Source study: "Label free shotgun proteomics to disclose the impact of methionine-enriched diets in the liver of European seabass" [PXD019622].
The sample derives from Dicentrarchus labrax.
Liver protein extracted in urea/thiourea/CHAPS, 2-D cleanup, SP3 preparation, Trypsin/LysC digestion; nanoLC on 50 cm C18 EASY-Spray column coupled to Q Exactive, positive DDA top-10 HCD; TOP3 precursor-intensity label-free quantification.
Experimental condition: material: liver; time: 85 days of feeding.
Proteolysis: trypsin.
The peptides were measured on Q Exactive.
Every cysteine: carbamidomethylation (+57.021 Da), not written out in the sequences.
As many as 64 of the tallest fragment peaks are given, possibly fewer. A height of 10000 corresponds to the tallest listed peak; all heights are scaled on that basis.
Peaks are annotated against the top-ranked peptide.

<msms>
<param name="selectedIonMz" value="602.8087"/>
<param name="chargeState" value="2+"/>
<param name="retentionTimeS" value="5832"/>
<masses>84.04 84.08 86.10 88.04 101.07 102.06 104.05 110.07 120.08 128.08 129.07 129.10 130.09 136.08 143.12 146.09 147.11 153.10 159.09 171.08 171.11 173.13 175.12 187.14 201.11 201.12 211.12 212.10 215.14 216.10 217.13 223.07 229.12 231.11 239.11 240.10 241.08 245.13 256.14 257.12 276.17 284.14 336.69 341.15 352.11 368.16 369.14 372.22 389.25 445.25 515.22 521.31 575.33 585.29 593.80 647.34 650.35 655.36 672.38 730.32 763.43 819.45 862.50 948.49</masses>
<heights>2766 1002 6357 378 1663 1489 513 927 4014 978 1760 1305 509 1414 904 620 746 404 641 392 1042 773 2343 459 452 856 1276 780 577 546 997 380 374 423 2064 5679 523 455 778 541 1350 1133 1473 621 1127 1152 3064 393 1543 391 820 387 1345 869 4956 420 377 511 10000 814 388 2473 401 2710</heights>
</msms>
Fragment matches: 175.12 y1 +R, 276.17 y2 +T, 389.25 y3 +L, 575.33 y4 +W, 672.38 y5 +P, 336.69 y5(2+), 819.45 y6 +F, 948.49 y7 +E, 257.12 b2 +QQ, 372.22 y3-17, 655.36 y5-17, 239.11 b2-18, 240.10 b2-17, 368.16 b3-18, 369.14 b3-17, 515.22 b4-18, 101.07 a1, 593.80 prec-18(2+), 187.14 internal LT-28, 215.14 internal LT, 217.13 internal FP-28, 245.13 internal FP, 256.14 internal PW-28, 284.14 internal PW, 84.04 E-18 immonium, 86.10 L/I immonium, 102.06 E immonium, 120.08 F immonium, 159.09 W immonium
Proposed sequence: QQEFPWLTR
Chance of being right: 0.99
Competing matches: none found
Molecular formula: C56H81N15O15 | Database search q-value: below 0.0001 | Organism: Dicentrarchus labrax | Precursor neutral mass: 1203.603 Da